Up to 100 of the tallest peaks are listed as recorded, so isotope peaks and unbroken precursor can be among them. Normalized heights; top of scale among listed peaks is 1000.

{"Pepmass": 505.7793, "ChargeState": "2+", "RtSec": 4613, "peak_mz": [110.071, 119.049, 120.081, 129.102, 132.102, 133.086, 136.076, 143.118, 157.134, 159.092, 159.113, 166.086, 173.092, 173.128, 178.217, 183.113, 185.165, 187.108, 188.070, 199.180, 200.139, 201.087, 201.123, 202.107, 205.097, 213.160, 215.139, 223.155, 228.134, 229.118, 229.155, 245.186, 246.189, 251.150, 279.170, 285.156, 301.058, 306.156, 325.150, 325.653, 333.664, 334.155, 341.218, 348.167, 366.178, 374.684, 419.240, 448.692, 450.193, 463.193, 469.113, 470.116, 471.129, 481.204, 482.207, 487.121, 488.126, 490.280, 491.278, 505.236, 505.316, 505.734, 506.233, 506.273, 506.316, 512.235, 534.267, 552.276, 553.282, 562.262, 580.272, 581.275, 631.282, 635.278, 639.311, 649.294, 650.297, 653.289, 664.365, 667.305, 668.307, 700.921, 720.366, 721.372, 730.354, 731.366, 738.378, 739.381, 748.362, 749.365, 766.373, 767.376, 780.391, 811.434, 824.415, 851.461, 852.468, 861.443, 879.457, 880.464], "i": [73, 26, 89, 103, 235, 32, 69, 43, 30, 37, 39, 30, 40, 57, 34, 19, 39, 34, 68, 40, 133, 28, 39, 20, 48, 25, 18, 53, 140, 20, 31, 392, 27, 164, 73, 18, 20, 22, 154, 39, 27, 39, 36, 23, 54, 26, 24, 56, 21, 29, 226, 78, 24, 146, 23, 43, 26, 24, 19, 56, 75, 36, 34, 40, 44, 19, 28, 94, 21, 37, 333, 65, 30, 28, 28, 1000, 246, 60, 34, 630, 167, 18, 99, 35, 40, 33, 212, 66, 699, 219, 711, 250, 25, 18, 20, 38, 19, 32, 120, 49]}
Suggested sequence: HLDDVSVLL - 99%
Modified residues: none; Chemical formula: C45H75N11O15; Precursor error: -0.4 ppm; Matched intensity: 72%; From protein: cGMP-dependent 3',5'-cyclic phosphodiesterase (PDE2A, O00408); Position in protein: 406-414; Species: Homo sapiens; Precursor neutral mass: 1009.544 Da
Matched peaks: 649.294 -> b6-H2O | 766.373 -> b7 | 748.362 -> b7-H2O | 667.305 -> b6 | 245.186 -> y2 | 580.272 -> b5 | 767.376 -> b7+i | 650.297 -> b6-H2O+i | 132.102 -> y1 | 749.365 -> b7-H2O+i | 738.378 -> a7 | 668.307 -> b6+i | 251.150 -> b2 | 325.150 -> b6-H2O^2 | 481.204 -> b4 | 879.457 -> b8 | 552.276 -> a5 | 110.071 -> imm(H) | 739.381 -> a7+i | 581.275 -> b5+i | 366.178 -> b3 | 223.155 -> a2 | 880.464 -> b8+i | 325.653 -> b6-H2O^2+i | 334.155 -> b6^2 | 185.165 -> internal-VL-CO | 159.113 -> internal-VS-CO | 201.123 -> internal-LD-CO | 851.461 -> a8 | 562.262 -> b5-H2O | 187.108 -> internal-VS | 861.443 -> b8-H2O | 463.193 -> b4-H2O | 639.311 -> a6 | 246.189 -> y2+i | 374.684 -> b7-H2O^2 | 213.160 -> internal-VL | 482.207 -> b4+i | 348.167 -> b3-H2O | 553.282 -> a5+i | 229.118 -> internal-LD | 852.468 -> a8+i

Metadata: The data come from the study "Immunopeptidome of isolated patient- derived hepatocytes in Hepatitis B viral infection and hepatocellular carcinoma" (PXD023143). This sample is of Homo sapiens origin. Recorded for this sample: extract: HLA-I bound peptides (immunoprecipitation). Prep note: protease digestion skipped. MS/MS on Orbitrap Fusion Lumos, fragmentation by HCD.